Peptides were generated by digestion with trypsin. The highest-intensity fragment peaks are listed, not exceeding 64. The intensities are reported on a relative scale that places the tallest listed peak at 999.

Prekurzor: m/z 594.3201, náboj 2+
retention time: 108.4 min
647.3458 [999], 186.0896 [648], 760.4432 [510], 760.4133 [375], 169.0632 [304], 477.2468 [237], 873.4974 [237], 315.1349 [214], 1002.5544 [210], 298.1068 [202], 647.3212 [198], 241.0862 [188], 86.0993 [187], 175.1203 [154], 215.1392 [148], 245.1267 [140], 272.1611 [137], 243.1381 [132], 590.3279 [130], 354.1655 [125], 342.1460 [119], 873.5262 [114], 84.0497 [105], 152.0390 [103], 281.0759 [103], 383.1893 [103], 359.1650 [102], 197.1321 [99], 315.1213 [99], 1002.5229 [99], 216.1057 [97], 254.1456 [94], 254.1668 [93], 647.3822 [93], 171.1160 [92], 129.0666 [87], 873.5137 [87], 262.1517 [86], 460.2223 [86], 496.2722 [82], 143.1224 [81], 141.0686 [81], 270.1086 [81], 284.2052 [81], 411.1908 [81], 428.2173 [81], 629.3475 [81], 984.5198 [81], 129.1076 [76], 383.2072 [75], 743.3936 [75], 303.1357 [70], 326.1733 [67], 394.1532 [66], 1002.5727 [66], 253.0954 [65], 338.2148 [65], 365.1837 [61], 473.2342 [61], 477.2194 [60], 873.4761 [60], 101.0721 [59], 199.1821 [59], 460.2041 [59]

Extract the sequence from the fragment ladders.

The precursor m/z of 594.3201 at charge 2+ translates to a neutral mass of 1186.626 Da.

y ladder, starting at 19.018 for water plus a proton, read from the C-terminus:
y1 175.1203: +156.1025 = R
y2 262.1517: +87.0314 = S
y4 477.2468: +215.0951 = a mass that would fit N + T, or Q + S
y5 590.3279: +113.0811 = L/I
y6 647.3458: +57.0179 = G
y7 760.4432: +113.0974 = L/I
y8 873.5137: +113.0705 = L/I
y9 1002.5544: +129.0407 = E
Going from the last y ion to the whole peptide (MH+): 185.08 = a mass that would fit A + N, or G + Q

The b series goes from the N-terminus, and its starting value is a proton (1.007):
b2 186.0896: +185.0823 = a mass that would fit A + N, or G + Q
b3 315.1349: +129.0453 = E
b4 428.2173: +113.0824 = L/I

That gives [185.0823 Da]ELLGL[215.0951 Da]SR; these steps do not settle the rest. Read L as L or I.

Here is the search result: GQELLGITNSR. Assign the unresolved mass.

185.0823: GQ, 185.080 by calculation
215.0951: TN, 215.091 by calculation
Peptide mass: 1186.631 Da (calculated).

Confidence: very high, 99%
Marked peaks:
647.3458  y6
186.0896  b2
760.4432  y7
169.0632  b2-NH3
477.2468  y4
315.1349  b3
1002.5544  y9
298.1068  b3-NH3
86.0993  imm. L/I
175.1203  y1
215.1392  internal IT
245.1267  y2-NH3
272.1611  internal GIT
243.1381  internal EL
590.3279  y5
359.1650  y3-NH3
197.1321  internal IT-H2O
171.1160  internal LG
873.5137  y8
262.1517  y2
460.2223  y4-NH3
411.1908  b4-NH3
428.2173  b4
629.3475  y6-H2O
743.3936  y7-NH3
101.0721  imm. Q